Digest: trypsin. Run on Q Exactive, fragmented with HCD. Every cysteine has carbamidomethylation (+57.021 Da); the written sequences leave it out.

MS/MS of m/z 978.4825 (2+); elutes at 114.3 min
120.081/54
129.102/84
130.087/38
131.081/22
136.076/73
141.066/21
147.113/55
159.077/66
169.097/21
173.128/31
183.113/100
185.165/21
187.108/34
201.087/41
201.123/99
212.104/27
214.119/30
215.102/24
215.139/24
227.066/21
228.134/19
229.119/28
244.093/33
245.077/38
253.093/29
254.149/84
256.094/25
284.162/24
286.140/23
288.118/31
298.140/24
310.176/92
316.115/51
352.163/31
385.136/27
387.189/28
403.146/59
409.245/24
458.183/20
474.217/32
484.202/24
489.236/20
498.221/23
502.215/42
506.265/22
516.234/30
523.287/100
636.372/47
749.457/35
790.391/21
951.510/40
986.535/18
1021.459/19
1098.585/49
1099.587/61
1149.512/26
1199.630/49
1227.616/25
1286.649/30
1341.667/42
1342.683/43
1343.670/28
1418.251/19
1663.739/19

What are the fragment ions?
147.113 (y1), 310.176 (y2), 409.245 (y3), 523.287 (y4), 636.372 (y5), 749.457 (y6), 951.510 (y8), 1098.585 (y9), 1227.616 (y10), 1341.667 (y11), 201.123 (b2), 516.234 (b5), 129.102 (y1-H2O), 130.087 (y1-NH3), 506.265 (y4-NH3), 183.113 (b2-H2O), 254.149 (b3-H2O), 498.221 (b5-H2O), 173.128 (a2), 131.081 (internal-SA-CO), 141.066 (internal-SA-H2O), 159.077 (internal-SA), 187.108 (internal-DV-CO), 201.087 (internal-AE), 214.119 (internal-VN), 215.102 (internal-DV), 227.066 (internal-ED-H2O), 228.134 (internal-IN), 229.119 (internal-DL), 244.093 (internal-NE), 245.077 (internal-ED), 288.118 (internal-SAE), 316.115 (internal-AED), 403.146 (internal-SAED), 120.081 (immonium F), 136.076 (immonium Y), 1099.587 (y9 13C)

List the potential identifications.
ISAEDVNEFSDLINVYK, probability 99%

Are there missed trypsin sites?
Missed cleavages: none.